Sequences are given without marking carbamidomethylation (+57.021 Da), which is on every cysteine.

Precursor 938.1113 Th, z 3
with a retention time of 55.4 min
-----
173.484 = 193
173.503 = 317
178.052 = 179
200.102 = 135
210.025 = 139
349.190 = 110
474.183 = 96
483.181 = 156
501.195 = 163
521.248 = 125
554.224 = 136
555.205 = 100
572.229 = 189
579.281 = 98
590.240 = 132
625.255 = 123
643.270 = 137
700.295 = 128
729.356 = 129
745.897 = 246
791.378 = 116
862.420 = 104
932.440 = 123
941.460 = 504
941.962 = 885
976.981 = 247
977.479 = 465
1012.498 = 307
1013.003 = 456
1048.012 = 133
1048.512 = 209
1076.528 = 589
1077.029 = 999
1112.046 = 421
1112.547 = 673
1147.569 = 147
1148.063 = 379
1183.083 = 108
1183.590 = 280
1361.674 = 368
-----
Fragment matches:
* 200.102 = int(AAG)
* 349.190 = y3
* 501.195 = b6-H2O
* 521.248 = int(PASQH)
* 572.229 = b7-H2O
* 579.281 = y5
* 590.240 = b7
* 643.270 = b8-H2O
* 700.295 = b9-H2O
* 932.440 = parent-NH3^3+
* 941.460 = y19^2+
* 941.962 = y19^2+ isotope
* 976.981 = y20^2+
* 977.479 = y20^2+ isotope
* 1012.498 = y21^2+
* 1013.003 = y21^2+ isotope
* 1048.012 = y22^2+
* 1048.512 = y22^2+ isotope
* 1076.528 = y23^2+
* 1077.029 = y23^2+ isotope
* 1112.046 = y24^2+
* 1112.547 = y24^2+ isotope
* 1147.569 = y25^2+
* 1148.063 = y25^2+ isotope
* 1183.083 = y26^2+
* 1183.590 = y26^2+ isotope
* 1361.674 = y14
Plausible peptides:
1. SSGSEAAAGAAAPASQHPATGTGAVQTEAMK | probable, 90%
Chemical formula: C114H186N36O45S; Share of listed intensity explained: 81%; Measured neutral mass: 2811.312 Da; Order taken from the database: S1-E5, P13-H17, P18-Q26, T27-E28, A29-K31

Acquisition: Source organism: Mus musculus. The protease used was trypsin. Acquisition details: instrument Orbitrap Fusion Lumos, fragmentation HCD.